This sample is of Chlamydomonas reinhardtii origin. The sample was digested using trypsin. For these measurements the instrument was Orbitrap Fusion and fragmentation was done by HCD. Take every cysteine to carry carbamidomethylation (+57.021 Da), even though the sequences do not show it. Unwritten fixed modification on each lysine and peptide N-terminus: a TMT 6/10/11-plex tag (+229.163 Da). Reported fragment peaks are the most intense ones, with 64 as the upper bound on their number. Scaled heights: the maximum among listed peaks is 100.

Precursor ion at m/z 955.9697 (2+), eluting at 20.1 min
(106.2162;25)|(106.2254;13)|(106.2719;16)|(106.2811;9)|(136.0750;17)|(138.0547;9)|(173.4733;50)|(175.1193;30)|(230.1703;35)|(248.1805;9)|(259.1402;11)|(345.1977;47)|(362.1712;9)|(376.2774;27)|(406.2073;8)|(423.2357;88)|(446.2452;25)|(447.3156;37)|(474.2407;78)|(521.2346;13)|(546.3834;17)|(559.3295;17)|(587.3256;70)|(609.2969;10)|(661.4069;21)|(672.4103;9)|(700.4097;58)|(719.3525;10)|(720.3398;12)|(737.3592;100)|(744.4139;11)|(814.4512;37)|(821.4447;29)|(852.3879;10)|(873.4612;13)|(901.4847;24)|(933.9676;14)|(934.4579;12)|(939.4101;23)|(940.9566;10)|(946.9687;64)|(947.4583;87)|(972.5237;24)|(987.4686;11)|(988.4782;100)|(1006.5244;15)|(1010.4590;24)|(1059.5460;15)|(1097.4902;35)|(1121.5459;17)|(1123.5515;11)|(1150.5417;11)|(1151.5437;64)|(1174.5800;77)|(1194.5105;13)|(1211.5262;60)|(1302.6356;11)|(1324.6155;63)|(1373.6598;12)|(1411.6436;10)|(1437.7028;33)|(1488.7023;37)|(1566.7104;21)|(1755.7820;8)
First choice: DEILNSASDQADFTR [99%]
Modifications: only the fixed ones
Calculated mass: 1909.9220 Da
Share of listed intensity explained: 67%
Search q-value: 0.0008
Taxon: Chlamydomonas reinhardtii
Order taken from the database: A11-D12, F13-T14
Ion assignments:
y1: 175.12
y3: 423.24
y5: 609.30
y6: 737.36
y7: 852.39
y8: 939.41
y9: 1010.46
y10: 1097.49
y11: 1211.53
y12: 1324.62
y13: 1437.70
y13²⁺: 719.35
b1: 345.20
b2: 474.24
b3: 587.33
b4: 700.41
b5: 814.45
b6: 901.48
b7: 972.52
b8: 1059.55
b9: 1174.58
b10: 1302.64
b12: 1488.70
y2-NH3: 259.14
y3-NH3: 406.21
y4-NH3: 521.23
y6-NH3: 720.34
y11-NH3: 1194.51
a2: 446.25
a3: 559.33
a4: 672.41
p-H2O²⁺: 946.97
p-NH3²⁺: 947.46
intact tag: 230.17